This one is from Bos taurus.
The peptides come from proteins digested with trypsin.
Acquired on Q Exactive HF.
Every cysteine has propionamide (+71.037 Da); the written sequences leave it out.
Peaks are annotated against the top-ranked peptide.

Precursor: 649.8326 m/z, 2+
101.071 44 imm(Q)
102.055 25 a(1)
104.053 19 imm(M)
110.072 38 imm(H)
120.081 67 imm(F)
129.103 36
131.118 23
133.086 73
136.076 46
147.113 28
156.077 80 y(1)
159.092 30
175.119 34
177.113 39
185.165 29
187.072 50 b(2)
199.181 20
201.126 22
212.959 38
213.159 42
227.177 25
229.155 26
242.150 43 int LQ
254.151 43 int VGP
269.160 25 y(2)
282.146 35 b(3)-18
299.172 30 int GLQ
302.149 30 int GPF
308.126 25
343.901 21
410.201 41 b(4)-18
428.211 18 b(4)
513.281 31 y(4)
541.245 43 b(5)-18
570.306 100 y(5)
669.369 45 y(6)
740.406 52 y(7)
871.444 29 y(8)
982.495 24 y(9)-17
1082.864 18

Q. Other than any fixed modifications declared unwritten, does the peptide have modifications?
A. The answer is no.

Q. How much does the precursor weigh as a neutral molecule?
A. Using (m/z − 1.00728) × 2, the mass is 1297.651 Da.

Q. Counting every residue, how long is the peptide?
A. Its length is 12 residues.

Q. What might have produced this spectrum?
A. EGLQMAVGPFLH
Chance of being right: 99%

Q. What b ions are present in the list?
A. b2 and b4.

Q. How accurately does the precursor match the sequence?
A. m/z (calc) = 649.8317; error = +1.3 ppm.